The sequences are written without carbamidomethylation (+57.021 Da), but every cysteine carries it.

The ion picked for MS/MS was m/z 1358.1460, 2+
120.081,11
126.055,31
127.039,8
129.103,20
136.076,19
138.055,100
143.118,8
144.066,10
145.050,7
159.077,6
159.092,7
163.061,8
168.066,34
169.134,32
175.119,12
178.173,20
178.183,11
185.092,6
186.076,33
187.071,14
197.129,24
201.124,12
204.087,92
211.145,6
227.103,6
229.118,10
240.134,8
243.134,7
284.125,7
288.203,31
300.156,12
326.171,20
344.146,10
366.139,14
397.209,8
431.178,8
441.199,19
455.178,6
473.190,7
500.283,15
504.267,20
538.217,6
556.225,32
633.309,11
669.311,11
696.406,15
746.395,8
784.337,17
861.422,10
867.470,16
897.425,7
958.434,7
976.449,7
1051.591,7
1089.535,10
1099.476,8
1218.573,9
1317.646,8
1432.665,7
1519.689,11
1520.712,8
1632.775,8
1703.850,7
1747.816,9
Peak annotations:
504.267: y4
633.309: y5 +E
746.395: y6 +L
861.422: y7 +D
976.449: y8 +D
1089.535: y9 +L
1218.573: y10 +E
1317.646: y11 +V
1432.665: y12 +D
1632.775: y14 +LS
1747.816: y15 +D
187.071: b2 +GE
300.156: b3 +L
397.209: b4 +P
243.134: y2-18
958.434: y8-18
159.077: a2
First choice: GELPVEDDIDLSDVELDDLEKDEL
ID confidence: 99%
Modified residues: none | Elemental formula: C115H183N25O50 | Monoisotopic mass: 2714.2546 Da | Backbone bonds with an ion: 14 of 23 | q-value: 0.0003 | Precursor neutral mass: 2714.277 Da | Termini: one end was not made by the enzyme | Residues whose order the peaks leave open: G1-E2, V5-I9, L11-S12, K21-L24

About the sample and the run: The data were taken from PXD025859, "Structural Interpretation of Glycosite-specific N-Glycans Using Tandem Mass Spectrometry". Sample details: organism: Mus musculus; material: brain; treatment: sialidase. Protease: trypsin. The instrument in this experiment was Orbitrap Fusion Lumos; ions were fragmented by HCD.